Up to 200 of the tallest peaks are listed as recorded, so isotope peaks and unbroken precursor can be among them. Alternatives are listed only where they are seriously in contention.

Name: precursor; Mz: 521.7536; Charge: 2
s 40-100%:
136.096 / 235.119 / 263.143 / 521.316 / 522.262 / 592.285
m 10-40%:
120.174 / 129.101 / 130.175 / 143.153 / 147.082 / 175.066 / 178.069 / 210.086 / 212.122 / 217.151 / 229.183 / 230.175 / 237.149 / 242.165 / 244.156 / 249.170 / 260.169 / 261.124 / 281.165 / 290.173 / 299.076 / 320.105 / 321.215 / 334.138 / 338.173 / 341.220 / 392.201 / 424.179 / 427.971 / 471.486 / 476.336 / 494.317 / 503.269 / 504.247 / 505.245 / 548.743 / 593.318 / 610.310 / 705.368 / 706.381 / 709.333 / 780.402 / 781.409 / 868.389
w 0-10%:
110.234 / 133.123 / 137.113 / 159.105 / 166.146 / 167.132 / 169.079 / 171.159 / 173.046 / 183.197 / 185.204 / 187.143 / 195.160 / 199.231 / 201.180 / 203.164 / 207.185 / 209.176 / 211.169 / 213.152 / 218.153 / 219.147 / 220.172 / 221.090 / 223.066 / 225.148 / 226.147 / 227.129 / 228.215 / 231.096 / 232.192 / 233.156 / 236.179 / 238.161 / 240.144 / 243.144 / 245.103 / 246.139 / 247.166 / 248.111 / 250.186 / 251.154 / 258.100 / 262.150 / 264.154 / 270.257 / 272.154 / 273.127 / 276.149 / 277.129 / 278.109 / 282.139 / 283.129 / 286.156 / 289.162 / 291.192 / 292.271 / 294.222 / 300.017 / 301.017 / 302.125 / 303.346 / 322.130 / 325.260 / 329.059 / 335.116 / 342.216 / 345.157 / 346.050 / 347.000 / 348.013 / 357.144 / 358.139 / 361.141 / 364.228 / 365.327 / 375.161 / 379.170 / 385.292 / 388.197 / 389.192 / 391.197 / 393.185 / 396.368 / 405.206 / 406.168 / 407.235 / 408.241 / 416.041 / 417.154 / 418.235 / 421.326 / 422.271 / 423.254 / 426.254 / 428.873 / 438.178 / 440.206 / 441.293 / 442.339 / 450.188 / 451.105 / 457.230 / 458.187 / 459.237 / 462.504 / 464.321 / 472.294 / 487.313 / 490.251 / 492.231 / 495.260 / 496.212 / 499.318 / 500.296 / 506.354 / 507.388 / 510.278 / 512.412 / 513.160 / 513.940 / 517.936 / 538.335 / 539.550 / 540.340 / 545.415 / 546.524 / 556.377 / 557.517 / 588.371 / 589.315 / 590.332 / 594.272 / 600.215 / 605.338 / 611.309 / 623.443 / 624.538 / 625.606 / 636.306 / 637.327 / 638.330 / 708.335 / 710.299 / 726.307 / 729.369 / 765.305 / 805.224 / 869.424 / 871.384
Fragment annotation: y(2) (289.16) | y(4) (505.25) | y(5) (592.29) | y(6) (705.37) | b(2) (175.07) | b(8) (868.39) | y(6) iso1 (706.38)
Assignment: SSYISICNR
ID confidence: 0.90
Mods: none; Chemical formula: C43H71N13O15S; Share of listed intensity explained: 8%; Bond coverage: 6 of 8; Protein: GDNF family receptor alpha-2 (GFRA2, O00451); Protein's organism: Homo sapiens; Precursor neutral mass: 1041.493 Da; Residues whose order the peaks leave open: I6-C7

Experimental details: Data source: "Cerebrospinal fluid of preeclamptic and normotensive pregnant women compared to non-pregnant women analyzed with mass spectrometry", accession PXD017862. This sample is of Homo sapiens origin. Recorded for this sample: material: cerebrospinal fluid. The digestion used trypsin. Which instrument and fragmentation? Orbitrap Fusion Lumos and HCD.